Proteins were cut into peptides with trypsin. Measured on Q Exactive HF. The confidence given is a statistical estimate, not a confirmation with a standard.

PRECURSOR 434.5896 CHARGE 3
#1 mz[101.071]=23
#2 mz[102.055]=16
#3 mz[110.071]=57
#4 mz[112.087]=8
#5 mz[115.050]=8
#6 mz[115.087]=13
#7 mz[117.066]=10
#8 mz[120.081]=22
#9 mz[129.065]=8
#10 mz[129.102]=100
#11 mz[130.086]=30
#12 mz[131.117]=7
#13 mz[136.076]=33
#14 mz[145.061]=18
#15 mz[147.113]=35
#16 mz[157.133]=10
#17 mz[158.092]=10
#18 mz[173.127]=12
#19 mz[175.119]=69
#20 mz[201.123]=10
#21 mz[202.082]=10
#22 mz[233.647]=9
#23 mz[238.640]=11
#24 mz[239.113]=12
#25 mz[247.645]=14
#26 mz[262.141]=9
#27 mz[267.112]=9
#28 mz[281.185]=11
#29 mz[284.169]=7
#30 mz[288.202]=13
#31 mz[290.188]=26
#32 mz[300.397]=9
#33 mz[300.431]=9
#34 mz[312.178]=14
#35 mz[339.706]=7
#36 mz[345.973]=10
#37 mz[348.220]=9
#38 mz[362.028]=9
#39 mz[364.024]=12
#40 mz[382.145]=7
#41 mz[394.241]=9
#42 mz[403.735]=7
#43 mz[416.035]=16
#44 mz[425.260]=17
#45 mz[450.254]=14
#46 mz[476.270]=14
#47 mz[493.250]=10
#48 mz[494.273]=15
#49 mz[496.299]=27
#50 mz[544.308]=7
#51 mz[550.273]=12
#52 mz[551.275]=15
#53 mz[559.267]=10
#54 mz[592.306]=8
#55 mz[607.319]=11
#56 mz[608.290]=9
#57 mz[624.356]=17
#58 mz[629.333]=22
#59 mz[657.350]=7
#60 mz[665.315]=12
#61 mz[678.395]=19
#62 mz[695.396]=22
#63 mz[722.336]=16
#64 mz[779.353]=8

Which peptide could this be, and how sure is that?
VRHTLAQAIHR (99%)

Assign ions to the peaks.
101.071 = Imm-Q, 110.071 = Imm-H, 112.087 = Imm-R-NH3, 120.081 = b2-NH3(2+), 158.092 = y1-NH3, 175.119 = y1, 238.640 = b4-H2O(2+), 247.645 = b4(2+), 312.178 = y2, 339.706 = b6(2+), 403.735 = b7(2+), 425.260 = y3, 476.270 = b4-H2O, 496.299 = y4, 624.356 = y5, 695.396 = y6